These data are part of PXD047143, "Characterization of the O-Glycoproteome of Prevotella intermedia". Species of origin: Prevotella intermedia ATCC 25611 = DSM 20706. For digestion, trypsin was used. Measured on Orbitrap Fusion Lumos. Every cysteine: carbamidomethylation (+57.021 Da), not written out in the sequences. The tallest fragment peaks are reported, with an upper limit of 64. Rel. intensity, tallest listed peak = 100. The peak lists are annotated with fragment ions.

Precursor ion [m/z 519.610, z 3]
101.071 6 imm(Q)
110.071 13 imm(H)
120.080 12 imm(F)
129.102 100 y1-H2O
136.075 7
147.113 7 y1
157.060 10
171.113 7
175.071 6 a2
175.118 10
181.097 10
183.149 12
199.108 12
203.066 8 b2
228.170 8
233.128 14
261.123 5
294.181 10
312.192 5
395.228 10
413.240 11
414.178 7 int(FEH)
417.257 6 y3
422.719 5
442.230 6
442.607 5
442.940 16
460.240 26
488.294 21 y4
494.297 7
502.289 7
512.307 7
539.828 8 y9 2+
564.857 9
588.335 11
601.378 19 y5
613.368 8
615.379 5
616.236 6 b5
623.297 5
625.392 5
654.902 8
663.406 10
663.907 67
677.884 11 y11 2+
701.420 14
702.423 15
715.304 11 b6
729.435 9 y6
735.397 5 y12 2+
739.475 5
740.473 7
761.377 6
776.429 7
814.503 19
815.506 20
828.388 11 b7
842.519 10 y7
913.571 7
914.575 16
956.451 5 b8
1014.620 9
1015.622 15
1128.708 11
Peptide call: SDFEHVLQIANRK
Estimated probability: 99%
Modified residues: none
Elemental formula: C68H109N21O21
Intensity explained: 36%
Backbone bonds with an ion: 10 of 12
Measured neutral mass: 1555.808 Da
Likely also present: KVPTLTVIIKPTDK (3+, m/z 518.33): 228.170 b2, 460.240 y4, 588.335 y5, 701.420 y6, 739.475 b7, 814.503 y7, 913.571 y8, 1014.620 y9